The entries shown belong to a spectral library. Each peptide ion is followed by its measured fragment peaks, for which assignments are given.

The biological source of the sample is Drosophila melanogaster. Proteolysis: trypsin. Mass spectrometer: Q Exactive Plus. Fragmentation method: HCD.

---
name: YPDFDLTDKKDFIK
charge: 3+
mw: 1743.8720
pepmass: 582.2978
Mz: [128.107, 129.102, 130.086, 136.076, 147.044, 147.113, 185.092, 213.087, 225.123, 233.129, 235.108, 260.197, 261.124, 262.151, 277.155, 354.166, 372.176, 389.745, 407.266, 475.183, 521.940, 522.291, 527.944, 554.325, 577.294, 611.837, 650.388, 676.366, 677.367, 685.372, 718.359, 742.885, 758.431, 778.477, 782.407, 791.411, 848.451, 857.498, 919.494, 994.558]
rel: [6, 23, 11, 100, 8, 20, 5, 14, 5, 9, 6, 6, 5, 5, 6, 5, 5, 9, 8, 13, 9, 5, 58, 10, 7, 5, 5, 7, 7, 22, 12, 35, 5, 5, 8, 52, 6, 5, 5, 9]
label: [null, "y1-H2O+", "y1-NH3+", "Imm-Y", null, "y1+", "int PD-CO", "int PD", null, "a2+", null, "y2+", "b2+", null, null, null, null, "y6++", "y3+", "int PDFD", null, "y4+", "y13+++", "y9++", null, "y10++", "y5+", "y11-H2O++", null, "y11++", null, "y12++", null, "y6+", "y13-H2O++", "y13++", null, null, null, "y8+"]
ID confidence: confident

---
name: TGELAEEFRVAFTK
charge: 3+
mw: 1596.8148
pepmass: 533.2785
Mz: [120.081, 129.102, 130.086, 131.082, 136.076, 143.118, 147.113, 159.077, 171.113, 173.129, 175.119, 187.072, 201.124, 215.139, 243.135, 248.161, 288.119, 300.155, 395.229, 406.246, 499.277, 499.778, 509.225, 547.805, 548.305, 554.793, 563.798, 599.317, 655.859, 665.382, 670.353, 671.354, 697.880, 711.376, 720.380, 748.890, 868.506, 997.549, 1126.589, 1197.627]
rel: [30, 52, 32, 29, 29, 16, 46, 74, 12, 100, 20, 24, 22, 24, 18, 20, 44, 15, 15, 12, 11, 17, 13, 30, 53, 12, 36, 98, 83, 27, 12, 14, 16, 16, 55, 60, 12, 23, 13, 14]
label: ["Imm-F", "y1-H2O+", "y1-NH3+", "a2+", null, "int VA-CO", "y1+", "b2+", "int VA", null, null, "int GE", null, "int EL-CO", "int EL", "y2+", "b3+", "int GEL", "y3+", null, "y8++", null, null, null, "y5-NH3+", "y9-H2O++", "y9++", "y10++", "y11++", null, null, null, null, "y12-H2O++", "y12++", "y13++", "y7+", "y8+", "y9+", "y10+"]
ID confidence: confident

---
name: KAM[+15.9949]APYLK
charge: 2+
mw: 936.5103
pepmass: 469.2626
Mz: [70.066, 72.082, 74.061, 84.045, 84.079, 84.081, 86.097, 87.056, 97.169, 101.071, 101.108, 110.072, 120.081, 129.102, 130.087, 131.082, 136.076, 143.081, 147.113, 173.129, 175.119, 181.097, 197.129, 207.113, 242.186, 244.165, 260.197, 363.680, 428.753, 437.264, 460.752, 636.349, 639.394, 678.326, 727.411, 738.384, 744.783, 745.425, 791.414, 809.424]
rel: [22, 21, 6, 6, 5, 68, 60, 11, 13, 6, 6, 15, 6, 100, 22, 8, 8, 5, 69, 7, 10, 6, 5, 8, 7, 5, 20, 5, 6, 23, 23, 7, 5, 11, 5, 5, 5, 13, 9, 8]
label: ["Imm-P", null, null, null, null, "Imm-K-NH3", "Imm-L/I", null, null, null, "a1+", null, null, "y1-H2O+", "y1-NH3+", null, "Imm-Y", null, "y1+", null, null, null, null, null, "y2-H2O+", null, "y2+", null, null, "prec-CH4SO++", "prec-NH3++", null, null, "b6+", "b7-CH4SO+", "y6+", null, "y7-CH4SO+", "b7+", "y7+"]
ID confidence: confident

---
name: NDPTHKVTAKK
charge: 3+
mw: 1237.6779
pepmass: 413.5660
Mz: [86.097, 87.056, 88.040, 97.171, 110.072, 129.102, 130.086, 147.113, 175.119, 184.072, 185.056, 186.124, 199.108, 202.082, 213.051, 230.077, 331.207, 337.211, 346.246, 363.874, 388.212, 396.212, 401.888, 402.217, 406.261, 407.892, 432.258, 447.293, 452.772, 456.786, 487.301, 496.306, 505.311, 546.361, 553.819, 558.812, 562.826, 567.818, 613.332, 674.456]
rel: [6, 31, 37, 6, 23, 58, 14, 31, 8, 29, 20, 7, 7, 36, 9, 39, 7, 14, 6, 5, 17, 5, 9, 20, 20, 23, 8, 26, 7, 8, 7, 18, 100, 11, 6, 5, 13, 19, 8, 7]
label: [null, "a1+", "Imm-D", null, "Imm-H", "y1-H2O+", "y1-NH3+", "y1+", null, null, null, null, "int PT", "a2+", "b2-NH3+", "b2+", null, "y9+++", "y3+", null, null, null, null, null, "y7++", "prec-NH3+++", null, "y4+", null, "y8++", null, "y9-H2O++", "y9++", "y5+", "y10-H2O++", null, "y10++", null, null, "y6+"]
ID confidence: confident

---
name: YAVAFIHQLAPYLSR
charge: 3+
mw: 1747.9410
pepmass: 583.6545
Mz: [121.084, 126.055, 129.102, 136.076, 143.118, 169.134, 171.113, 175.119, 195.113, 197.129, 207.113, 235.108, 255.145, 266.125, 272.172, 294.181, 309.160, 318.180, 365.219, 371.240, 499.298, 535.312, 542.799, 545.320, 599.340, 599.843, 635.351, 646.367, 696.383, 706.388, 708.393, 757.927, 793.441, 802.456, 819.471, 873.494, 947.531, 972.561, 1069.615, 1084.588]
rel: [10, 10, 10, 100, 9, 35, 9, 23, 10, 25, 69, 55, 8, 10, 15, 12, 8, 16, 12, 11, 21, 74, 35, 8, 7, 7, 43, 20, 8, 27, 23, 29, 20, 27, 27, 66, 26, 28, 37, 20]
label: [null, null, null, "Imm-Y", "int AV-CO", null, "int AV", "y1+", null, null, "a2+", "b2+", null, "int HQ", null, null, null, "y5++", null, null, null, null, "y9++", null, "y10++", "y10++ M+1", "y5+", null, null, "y6+", "y12++", "y13++", "y14++", null, "y7+", null, "y8+", null, null, "y9+"]
ID confidence: confident